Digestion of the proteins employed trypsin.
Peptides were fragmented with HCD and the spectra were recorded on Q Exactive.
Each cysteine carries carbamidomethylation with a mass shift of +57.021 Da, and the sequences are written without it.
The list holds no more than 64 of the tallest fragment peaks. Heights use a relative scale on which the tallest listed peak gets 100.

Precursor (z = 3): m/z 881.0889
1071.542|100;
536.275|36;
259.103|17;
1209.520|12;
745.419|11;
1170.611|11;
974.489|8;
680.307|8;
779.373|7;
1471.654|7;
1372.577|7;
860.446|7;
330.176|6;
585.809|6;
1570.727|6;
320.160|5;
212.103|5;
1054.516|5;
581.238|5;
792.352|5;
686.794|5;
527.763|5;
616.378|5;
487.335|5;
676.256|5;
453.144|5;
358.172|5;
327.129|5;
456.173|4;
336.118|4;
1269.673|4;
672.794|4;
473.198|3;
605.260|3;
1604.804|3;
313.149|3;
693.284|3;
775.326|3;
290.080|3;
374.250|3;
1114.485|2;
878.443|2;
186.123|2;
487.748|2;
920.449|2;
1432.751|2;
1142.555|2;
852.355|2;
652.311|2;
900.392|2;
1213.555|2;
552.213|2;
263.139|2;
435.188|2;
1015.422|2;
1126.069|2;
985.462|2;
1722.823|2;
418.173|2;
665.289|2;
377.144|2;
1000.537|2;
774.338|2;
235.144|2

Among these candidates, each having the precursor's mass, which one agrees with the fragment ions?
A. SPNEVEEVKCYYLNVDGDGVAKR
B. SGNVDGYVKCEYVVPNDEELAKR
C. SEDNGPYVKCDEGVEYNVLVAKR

B fits best. Matched b and y ions: 1 for A, 26 for B and 1 for C.

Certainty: 0.99
Peaks accounted for:
- 212.10: int(PN)
- 235.14: int(YV-CO)
- 259.10: b3
- 263.14: int(YV)
- 290.08: int(CE)
- 320.16: int(GYV)
- 327.13: int(PND)
- 330.18: a4
- 336.12: int(DGY)
- 358.17: b4
- 374.25: y3
- 418.17: int(KCE)
- 435.19: int(VDGY)
- 453.14: int(CEY)
- 456.17: b5-NH3
- 473.20: b5
- 487.34: y4
- 487.75: y8 2+
- 527.76: y9-NH3 2+
- 536.28: y9 2+
- 552.21: int(CEYV)
- 581.24: int(KCEY)
- 585.81: y10 2+
- 605.26: b11 2+
- 616.38: y5
- 665.29: a7
- 676.26: b7-NH3
- 686.79: b12 2+
- 693.28: b7
- 745.42: y6
- 774.34: b8-H2O
- 775.33: b8-NH3
- 792.35: b8
- 860.45: y7
- 920.45: b9
- 974.49: y8
- 1054.52: y9-NH3
- 1071.54: y9
- 1142.56: y19 2+
- 1170.61: y10
- 1209.52: b11
- 1269.67: y11
- 1372.58: b12
- 1432.75: y12
- 1471.65: b13
- 1570.73: b14